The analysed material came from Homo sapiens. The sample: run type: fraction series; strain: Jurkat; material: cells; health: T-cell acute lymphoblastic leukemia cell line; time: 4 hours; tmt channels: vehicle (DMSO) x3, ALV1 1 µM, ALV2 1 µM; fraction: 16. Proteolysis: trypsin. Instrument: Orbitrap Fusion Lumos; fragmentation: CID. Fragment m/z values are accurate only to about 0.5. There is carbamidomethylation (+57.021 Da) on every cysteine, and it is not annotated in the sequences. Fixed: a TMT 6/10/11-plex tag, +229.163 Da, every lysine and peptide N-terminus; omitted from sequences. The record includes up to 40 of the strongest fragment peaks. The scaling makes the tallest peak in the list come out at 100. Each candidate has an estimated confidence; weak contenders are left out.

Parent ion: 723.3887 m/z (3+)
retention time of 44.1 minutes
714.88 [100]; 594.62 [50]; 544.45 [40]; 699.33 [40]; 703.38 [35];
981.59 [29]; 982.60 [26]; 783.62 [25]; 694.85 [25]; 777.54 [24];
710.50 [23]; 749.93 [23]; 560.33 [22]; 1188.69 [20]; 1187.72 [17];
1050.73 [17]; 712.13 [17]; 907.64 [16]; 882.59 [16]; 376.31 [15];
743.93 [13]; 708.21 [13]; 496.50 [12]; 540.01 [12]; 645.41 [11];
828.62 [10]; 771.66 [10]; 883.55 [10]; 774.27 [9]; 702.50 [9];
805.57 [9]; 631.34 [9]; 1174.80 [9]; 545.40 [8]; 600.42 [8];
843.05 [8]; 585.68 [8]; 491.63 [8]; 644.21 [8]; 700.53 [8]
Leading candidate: NESPPQVPVYNNSHK (high)
Modified residues: only the fixed ones | Elemental formula: C90[13C]8H152N24[15N]2O29 | Backbone bonds with an ion: 7 of 14 | Neutral mass: 2167.144 Da | Residues whose order the peaks leave open: N1-S3, V9-N12, S13-H14
What each peak is: 376.31 [y(1)]; 600.42 [y(3)]; 1187.72 [y(8)]; 594.62 [y(8)(2+)]; 644.21 [y(9)(2+)]; 708.21 [y(10)(2+)]; 560.33 [b(3)]; 882.59 [b(6)]; 981.59 [b(7)]; 491.63 [b(7)(2+)]; 540.01 [b(8)(2+)]; 828.62 [y(5) or b(13)(2+)]; 883.55 [b(6) 13C]